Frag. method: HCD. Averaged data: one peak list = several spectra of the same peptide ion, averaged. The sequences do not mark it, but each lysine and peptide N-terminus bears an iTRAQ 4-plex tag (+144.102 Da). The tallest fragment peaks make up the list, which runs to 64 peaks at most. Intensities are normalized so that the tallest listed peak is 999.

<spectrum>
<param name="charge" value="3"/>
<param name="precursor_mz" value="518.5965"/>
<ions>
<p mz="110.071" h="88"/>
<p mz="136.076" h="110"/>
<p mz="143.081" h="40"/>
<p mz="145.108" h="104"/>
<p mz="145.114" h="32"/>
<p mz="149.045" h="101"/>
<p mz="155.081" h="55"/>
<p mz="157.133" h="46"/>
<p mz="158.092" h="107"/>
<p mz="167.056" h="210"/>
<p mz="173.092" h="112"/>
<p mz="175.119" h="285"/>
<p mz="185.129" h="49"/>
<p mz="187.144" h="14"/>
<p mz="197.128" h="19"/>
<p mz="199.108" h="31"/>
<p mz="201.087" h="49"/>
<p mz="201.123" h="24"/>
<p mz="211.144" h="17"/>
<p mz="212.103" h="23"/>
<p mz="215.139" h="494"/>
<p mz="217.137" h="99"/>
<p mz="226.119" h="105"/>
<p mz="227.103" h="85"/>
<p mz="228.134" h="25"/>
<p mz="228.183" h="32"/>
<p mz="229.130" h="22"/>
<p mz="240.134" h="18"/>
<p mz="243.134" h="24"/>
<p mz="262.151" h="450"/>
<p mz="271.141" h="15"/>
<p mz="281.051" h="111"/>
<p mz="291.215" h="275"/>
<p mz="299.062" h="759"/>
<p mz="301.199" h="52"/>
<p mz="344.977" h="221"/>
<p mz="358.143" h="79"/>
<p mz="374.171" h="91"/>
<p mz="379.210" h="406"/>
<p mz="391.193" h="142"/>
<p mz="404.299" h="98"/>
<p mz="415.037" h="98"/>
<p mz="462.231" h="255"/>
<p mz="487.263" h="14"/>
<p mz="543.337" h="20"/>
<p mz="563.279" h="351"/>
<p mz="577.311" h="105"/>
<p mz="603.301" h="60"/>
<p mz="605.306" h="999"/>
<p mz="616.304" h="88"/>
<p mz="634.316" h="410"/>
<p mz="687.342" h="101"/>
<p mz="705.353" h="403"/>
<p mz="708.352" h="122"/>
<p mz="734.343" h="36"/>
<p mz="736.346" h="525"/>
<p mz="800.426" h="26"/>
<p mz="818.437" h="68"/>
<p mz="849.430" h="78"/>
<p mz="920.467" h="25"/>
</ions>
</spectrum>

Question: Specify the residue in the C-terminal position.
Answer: R = arginine.

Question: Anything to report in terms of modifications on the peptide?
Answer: No modifications to list.

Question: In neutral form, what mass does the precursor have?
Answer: 1552.768 Da = 3 × (m/z − 1.00728).

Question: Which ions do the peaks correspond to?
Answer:
143.081 AA internal
145.108 tag ion
155.081 AT-H2O internal
157.133 LA-CO internal
158.092 y(1)-NH3
173.092 AT internal
175.119 y(1)
185.129 LA internal
199.108 PE-CO internal
201.087 AE internal
227.103 PE internal
262.151 y(2)
358.143 PEM internal
374.171 y(3)-NH3
379.210 b(2)
391.193 y(3)
462.231 y(4)
563.279 y(5)
577.311 a(4)
605.306 b(4)
616.304 y(6)-H2O
634.316 y(6)
687.342 y(7)-H2O
705.353 y(7)
708.352 a(5)
736.346 b(5)
800.426 y(8)-H2O
818.437 y(8)
849.430 b(6)
920.467 b(7)

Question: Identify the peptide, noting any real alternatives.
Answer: SFPEMLAATAESR
Est. probability: 99%

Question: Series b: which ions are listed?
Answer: b2, b4, b5, b6 and b7.